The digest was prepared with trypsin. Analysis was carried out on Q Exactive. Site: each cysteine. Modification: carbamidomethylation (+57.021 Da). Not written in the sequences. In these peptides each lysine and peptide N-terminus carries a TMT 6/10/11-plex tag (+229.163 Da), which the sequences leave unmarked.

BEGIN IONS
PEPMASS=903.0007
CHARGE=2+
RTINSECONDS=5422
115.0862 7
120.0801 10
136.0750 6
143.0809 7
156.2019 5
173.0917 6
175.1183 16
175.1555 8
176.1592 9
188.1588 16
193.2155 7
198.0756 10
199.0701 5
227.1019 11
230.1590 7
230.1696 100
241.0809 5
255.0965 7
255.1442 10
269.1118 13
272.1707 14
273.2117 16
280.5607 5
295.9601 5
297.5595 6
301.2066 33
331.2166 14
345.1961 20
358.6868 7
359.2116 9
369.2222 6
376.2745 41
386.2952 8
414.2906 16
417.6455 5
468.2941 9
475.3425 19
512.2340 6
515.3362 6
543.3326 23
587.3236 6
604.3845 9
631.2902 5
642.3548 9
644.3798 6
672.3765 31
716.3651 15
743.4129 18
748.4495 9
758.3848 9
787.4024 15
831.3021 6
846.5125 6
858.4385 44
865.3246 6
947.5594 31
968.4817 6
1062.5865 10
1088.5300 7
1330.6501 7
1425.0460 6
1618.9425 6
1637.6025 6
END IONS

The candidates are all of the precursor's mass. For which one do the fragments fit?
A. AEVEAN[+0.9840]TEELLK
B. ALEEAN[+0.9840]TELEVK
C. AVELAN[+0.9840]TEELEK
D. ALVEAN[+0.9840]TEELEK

Answer B: ALEEAN[+0.9840]TELEVK. Totals of matched b and y ions: 2 for A, 14 for B, 2 for C and 3 for D.

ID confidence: 99%
Assigned peaks: {"376.2745": "y1", "475.3425": "y2", "604.3845": "y3", "846.5125": "y5", "947.5594": "y6", "1062.5865": "y7", "301.2066": "b1", "414.2906": "b2", "543.3326": "b3", "672.3765": "b4", "743.4129": "b5", "858.4385": "b6", "1088.5300": "b8", "1330.6501": "b10", "273.2117": "a1", "386.2952": "a2", "515.3362": "a3", "644.3798": "a4", "230.1696": "cleaved tag"}